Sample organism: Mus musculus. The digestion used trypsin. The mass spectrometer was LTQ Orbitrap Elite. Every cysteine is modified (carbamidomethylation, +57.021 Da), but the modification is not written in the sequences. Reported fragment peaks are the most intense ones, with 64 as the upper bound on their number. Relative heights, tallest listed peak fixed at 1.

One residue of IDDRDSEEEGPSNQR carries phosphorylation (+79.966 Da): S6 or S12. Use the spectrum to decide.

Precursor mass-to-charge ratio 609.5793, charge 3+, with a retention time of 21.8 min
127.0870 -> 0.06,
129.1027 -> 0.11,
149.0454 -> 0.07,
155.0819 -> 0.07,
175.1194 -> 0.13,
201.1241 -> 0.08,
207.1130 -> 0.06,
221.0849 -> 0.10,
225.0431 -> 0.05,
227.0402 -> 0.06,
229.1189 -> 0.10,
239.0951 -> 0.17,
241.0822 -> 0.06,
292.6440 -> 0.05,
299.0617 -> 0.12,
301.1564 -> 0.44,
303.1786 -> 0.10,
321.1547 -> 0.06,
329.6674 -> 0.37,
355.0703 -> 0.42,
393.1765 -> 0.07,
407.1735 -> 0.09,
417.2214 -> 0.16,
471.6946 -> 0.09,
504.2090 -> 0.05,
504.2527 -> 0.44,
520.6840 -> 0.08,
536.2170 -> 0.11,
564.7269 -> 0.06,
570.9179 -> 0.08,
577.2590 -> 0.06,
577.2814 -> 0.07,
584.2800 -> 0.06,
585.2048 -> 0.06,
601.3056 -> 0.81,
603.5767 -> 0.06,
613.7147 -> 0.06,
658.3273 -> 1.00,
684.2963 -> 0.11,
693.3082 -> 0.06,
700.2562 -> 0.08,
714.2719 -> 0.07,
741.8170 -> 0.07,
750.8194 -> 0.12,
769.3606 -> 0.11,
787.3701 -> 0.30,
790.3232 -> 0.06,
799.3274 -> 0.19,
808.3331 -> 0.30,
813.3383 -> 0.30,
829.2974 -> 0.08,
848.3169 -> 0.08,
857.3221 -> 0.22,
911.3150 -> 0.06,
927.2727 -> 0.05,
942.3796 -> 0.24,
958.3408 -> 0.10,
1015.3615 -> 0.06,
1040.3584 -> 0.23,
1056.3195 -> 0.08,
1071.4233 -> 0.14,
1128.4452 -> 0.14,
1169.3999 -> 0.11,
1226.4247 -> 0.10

Checked against y5^2 at 301.1564, y5 at 601.3056 and y6 at 658.3273: S6 fits, no fit for S12. The modification is assigned to S6: IDDRDS(+79.97)EEEGPSNQR.

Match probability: 0.99
Ions assigned:
ion	m/z
y6	658.33
y5	601.31
y5^2	301.16
y4	504.25
y6^2	329.67
b7-H3PO4	813.34
y14-H3PO4^2	808.33
y7	787.37
b8-H3PO4	942.38
b8	1040.36
y14^2	857.32
y3	417.22
b9-H3PO4	1071.42
b10-H3PO4	1128.45
y1	175.12
y13-H3PO4^2	750.82
b9	1169.40
b6-H3PO4	684.30
y7-H2O	769.36
b9-H3PO4^2	536.22
b2	229.12
y2	303.18
b10	1226.42
b7-H3PO4^2	407.17
b8-H3PO4^2	471.69
y14-H2O^2	848.32
b8^2	520.68
a2	201.12
internal-GP	155.08
y12-H3PO4^2	693.31
internal-GP-CO	127.09
b9^2	585.20
b10^2	613.71
b7	911.32
p-H2O^3	603.58
b10-H3PO4^2	564.73
y5-NH3	584.28
y6-NH3^2	321.15
y5-NH3^2	292.64